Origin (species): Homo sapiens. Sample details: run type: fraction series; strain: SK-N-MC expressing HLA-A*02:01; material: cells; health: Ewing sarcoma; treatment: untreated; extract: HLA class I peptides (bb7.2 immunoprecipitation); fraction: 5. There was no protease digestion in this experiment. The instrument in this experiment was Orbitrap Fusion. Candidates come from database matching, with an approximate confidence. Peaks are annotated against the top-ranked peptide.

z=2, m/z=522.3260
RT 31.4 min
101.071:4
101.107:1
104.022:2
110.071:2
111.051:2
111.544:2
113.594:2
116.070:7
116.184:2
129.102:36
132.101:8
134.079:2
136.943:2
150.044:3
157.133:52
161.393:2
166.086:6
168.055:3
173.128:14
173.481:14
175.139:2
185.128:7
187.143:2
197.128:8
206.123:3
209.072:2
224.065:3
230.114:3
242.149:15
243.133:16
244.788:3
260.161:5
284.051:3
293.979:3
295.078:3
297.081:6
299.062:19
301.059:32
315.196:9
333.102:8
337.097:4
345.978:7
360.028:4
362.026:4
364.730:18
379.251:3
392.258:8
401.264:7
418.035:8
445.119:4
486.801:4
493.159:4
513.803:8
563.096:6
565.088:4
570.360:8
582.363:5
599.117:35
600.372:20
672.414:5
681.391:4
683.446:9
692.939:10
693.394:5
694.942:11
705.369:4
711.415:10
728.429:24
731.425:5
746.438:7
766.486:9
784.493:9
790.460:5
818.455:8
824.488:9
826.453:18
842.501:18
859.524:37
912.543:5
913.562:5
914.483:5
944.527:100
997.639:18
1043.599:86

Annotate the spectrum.
y1 +I	132.101
y2 +Q	260.161
y6	731.425
y7 +K	859.524
y8++ +I	486.801
b2 +AI	185.128
b5 +KKE	570.360
b6 +L	683.446
b7 +T	784.493
b8 +Q	912.543
y2-H2O	242.149
y2-NH3	243.133
y7-NH3	842.501
b7-H2O	766.486
a2	157.133
precursor-NH3++	513.803
immonium Q	101.071
immonium K	101.107

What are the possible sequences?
{"AIKKELTQI": "almost certain"}

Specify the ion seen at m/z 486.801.
m/z 486.801 corresponds to y8++, i.e. the last 8 residues (IKKELTQI), charge 2+.

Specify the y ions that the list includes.
y1, y2, y6, y7 and y8.

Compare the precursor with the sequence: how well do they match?
The theoretical m/z is 522.3266, which gives an error of -1.1 ppm.